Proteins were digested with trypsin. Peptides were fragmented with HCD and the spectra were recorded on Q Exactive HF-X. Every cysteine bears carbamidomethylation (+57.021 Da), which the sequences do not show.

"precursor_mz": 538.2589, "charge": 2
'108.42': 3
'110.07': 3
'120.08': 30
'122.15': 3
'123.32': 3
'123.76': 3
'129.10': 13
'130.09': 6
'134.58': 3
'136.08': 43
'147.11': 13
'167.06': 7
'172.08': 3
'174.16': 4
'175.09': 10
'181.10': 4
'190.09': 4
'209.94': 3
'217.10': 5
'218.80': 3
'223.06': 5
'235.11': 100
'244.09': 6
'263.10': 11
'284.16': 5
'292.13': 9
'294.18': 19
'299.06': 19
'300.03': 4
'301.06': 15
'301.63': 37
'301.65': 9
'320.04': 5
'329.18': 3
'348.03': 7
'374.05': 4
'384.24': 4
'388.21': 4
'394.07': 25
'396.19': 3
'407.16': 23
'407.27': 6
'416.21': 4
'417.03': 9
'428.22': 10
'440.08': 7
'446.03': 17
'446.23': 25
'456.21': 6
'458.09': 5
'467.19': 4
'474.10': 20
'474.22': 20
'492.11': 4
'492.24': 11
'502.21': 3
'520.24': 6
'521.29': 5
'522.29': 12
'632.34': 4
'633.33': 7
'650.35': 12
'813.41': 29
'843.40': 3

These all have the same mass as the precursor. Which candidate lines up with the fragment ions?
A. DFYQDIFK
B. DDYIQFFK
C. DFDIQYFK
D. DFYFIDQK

Answer A: DFYQDIFK. Looking at matched b and y ions, we get 7 for A, 2 for B, 4 for C and 4 for D.

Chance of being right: 99%
Ion assignments: 147.11 is y1, 294.18 is y2, 407.27 is y3, 522.29 is y4, 650.35 is y5, 813.41 is y6, 263.10 is b2, 129.10 is y1-H2O, 130.09 is y1-NH3, 632.34 is y5-H2O, 633.33 is y5-NH3, 235.11 is a2, 244.09 is internal QD, 292.13 is internal YQ, 407.16 is internal YQD, 120.08 is imm(F), 136.08 is imm(Y)